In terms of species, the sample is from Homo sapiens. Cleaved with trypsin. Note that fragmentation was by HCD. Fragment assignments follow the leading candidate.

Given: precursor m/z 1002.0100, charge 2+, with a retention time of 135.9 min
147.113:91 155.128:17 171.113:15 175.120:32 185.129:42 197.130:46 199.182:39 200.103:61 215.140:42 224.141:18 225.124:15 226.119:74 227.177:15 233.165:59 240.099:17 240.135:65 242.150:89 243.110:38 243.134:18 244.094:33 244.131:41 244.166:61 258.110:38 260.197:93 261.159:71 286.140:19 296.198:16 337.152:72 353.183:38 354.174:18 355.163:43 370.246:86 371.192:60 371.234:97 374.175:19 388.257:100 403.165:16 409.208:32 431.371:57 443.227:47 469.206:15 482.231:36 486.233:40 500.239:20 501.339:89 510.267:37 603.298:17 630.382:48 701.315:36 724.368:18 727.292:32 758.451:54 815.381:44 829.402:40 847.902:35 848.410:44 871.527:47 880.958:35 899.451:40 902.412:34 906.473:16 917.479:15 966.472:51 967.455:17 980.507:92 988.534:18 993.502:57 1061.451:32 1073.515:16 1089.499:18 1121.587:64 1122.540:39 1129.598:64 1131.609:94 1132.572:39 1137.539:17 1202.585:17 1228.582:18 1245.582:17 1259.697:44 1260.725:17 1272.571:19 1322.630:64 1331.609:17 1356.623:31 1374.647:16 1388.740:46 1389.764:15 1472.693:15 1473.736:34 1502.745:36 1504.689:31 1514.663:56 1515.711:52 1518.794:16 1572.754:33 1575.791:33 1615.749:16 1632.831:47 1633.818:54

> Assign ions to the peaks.
y(1)+: 147.11
b(2)+: 243.11
y(2)+: 260.20
internal-EIQ-H2O: 353.18
b(3)-NH3+: 354.17
y(3)-H2O+: 370.25
internal-EIQ: 371.19
y(3)-NH3+: 371.23
internal-MEI: 374.18
y(3)+: 388.26
b(4)-NH3+: 469.21
b(4)+: 486.23
internal-EIQE: 500.24
y(4)+: 501.34
y(5)+: 630.38
b(6)-NH3+: 727.29
y(6)+: 758.45
y(7)+: 871.53
y(14)++: 880.96
prec-NH3++: 993.50
y(9)+: 1131.61
b(10)+: 1245.58
y(10)+: 1259.70
b(11)-NH3+: 1356.62
y(11)+: 1388.74
b(13)+: 1615.75
y(13)+: 1632.83

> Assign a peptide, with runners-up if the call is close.
(carb)-AQKDEEKMEIQEIQLK, 99%

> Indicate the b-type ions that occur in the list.
b2, b4, b10 and b13.